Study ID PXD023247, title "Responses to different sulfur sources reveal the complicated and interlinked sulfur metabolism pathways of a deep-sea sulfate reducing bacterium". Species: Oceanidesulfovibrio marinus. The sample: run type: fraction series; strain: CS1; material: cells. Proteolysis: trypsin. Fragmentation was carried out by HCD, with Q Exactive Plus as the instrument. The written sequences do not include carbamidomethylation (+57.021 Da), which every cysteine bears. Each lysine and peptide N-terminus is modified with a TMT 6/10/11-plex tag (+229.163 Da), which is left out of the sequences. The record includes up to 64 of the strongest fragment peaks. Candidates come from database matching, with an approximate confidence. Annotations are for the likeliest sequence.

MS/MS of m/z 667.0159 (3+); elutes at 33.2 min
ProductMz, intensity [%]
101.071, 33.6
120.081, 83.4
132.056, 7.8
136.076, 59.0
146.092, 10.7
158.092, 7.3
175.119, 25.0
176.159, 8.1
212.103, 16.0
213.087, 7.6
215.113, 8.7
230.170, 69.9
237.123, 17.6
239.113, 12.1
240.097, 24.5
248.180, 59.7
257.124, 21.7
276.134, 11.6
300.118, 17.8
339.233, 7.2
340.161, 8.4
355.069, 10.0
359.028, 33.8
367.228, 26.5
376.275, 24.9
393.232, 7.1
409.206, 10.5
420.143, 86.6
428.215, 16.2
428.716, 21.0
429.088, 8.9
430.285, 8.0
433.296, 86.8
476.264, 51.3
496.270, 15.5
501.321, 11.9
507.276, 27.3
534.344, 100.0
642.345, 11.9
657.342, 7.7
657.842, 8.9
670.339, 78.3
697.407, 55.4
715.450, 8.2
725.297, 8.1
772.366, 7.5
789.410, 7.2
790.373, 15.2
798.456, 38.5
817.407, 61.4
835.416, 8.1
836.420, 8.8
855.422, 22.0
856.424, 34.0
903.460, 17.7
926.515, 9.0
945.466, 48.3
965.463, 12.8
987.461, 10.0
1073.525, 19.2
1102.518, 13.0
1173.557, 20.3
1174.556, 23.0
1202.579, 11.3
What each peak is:
ion	m/z
y1 +K	376.275
y2 +G	433.296
y3 +T	534.344
y4 +Y	697.407
y5 +T	798.456
y6 +Q	926.515
b1 +Y	393.232
b2 +N	507.276
b3 +Y	670.339
b4 +F	817.407
b5 +Q	945.466
b6 +Q	1073.525
a3	642.345
a4	789.410
internal QQ	257.124
internal FQ	276.134
imm(Q)	101.071
imm(F)	120.081
imm(Y)	136.076
cleaved tag	230.170
Putative peptide: YNYFQQQTYTGK (0.99)
PTMs: only the fixed ones
Molecular formula: C87[13C]8H137N19[15N]2O26
Calculated monoisotopic mass: 1998.0253 Da
Explained intensity: 52%
Bond coverage: 11 of 11
Precursor neutral mass: 1998.026 Da